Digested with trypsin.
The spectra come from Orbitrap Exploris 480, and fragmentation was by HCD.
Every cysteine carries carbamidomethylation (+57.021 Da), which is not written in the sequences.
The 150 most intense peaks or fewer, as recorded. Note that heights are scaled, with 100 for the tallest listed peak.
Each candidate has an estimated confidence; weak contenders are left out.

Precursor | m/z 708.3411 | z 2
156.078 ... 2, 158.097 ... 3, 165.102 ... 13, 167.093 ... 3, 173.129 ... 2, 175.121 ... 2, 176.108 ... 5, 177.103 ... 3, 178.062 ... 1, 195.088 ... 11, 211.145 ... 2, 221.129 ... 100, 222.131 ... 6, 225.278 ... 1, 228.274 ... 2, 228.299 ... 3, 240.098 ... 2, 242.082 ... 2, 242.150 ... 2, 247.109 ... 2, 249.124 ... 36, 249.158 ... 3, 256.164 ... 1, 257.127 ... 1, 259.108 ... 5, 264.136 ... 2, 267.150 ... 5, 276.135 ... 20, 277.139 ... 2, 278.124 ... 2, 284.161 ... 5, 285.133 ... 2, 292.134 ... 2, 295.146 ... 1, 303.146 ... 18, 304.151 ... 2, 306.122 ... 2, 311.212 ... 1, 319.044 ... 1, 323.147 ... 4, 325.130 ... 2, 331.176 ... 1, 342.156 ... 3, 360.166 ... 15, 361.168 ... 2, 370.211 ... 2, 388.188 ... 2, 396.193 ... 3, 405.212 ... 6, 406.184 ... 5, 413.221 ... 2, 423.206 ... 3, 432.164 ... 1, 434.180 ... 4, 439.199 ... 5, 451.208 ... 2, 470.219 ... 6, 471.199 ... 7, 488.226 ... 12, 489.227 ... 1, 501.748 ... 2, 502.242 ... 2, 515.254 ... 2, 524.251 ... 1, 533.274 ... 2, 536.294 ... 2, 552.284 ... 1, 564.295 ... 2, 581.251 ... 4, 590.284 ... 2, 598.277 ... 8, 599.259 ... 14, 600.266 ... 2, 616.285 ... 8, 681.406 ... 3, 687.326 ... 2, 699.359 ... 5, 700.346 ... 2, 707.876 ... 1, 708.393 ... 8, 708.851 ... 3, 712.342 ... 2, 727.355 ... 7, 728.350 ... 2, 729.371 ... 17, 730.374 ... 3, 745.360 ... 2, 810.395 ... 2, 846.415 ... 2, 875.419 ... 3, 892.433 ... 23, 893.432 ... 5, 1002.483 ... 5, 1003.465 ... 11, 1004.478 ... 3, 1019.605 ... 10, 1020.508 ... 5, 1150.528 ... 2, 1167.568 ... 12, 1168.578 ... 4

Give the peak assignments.
303.146 y2; 360.166 y3; 488.226 y4; 616.285 y5; 729.371 y6; 892.433 y7; 1167.568 y9; 249.124 b2; 396.193 b3; 524.251 b4; 285.133 y2-18; 342.156 y3-18; 470.219 y4-18; 471.199 y4-17; 599.259 y5-17; 712.342 y6-17; 1003.465 y8-17; 502.242 y8-17(2+); 1150.528 y9-17; 221.129 a2; 167.093 internal GH-28; 195.088 internal GH; 242.150 internal LQ; 257.127 internal QQ; 267.150 internal FF-28; 276.135 internal FQ; 295.146 internal FF; 323.147 internal QGH; 370.211 internal LQQ; 405.212 internal QYL; 423.206 internal FFQ; 439.199 internal FQY; 451.208 internal QQGH; 533.274 internal QYLQ; 552.284 internal FQYL; 222.131 a2 M+1; 277.139 internal FQ M+1; 304.151 y2 M+1; 361.168 y3 M+1; 489.227 y4 M+1; 600.266 y5-17 M+1; 730.374 y6 M+1; 893.432 y7 M+1; 1168.578 y9 M+1

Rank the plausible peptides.
  TFFQYLQQGHF, probability 0.99

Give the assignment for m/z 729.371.
The m/z 729.371 peak is y6, meaning the last 6 residues (LQQGHF), charge 1+.

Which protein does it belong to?
Arylphorin (100862800, G9I6Y1), residues 336 to 346 (not unique: other genes encoding it, 1).

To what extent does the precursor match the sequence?
The calculated m/z is 708.3408, so the error is +0.5 ppm.

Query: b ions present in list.
b2, b3 and b4.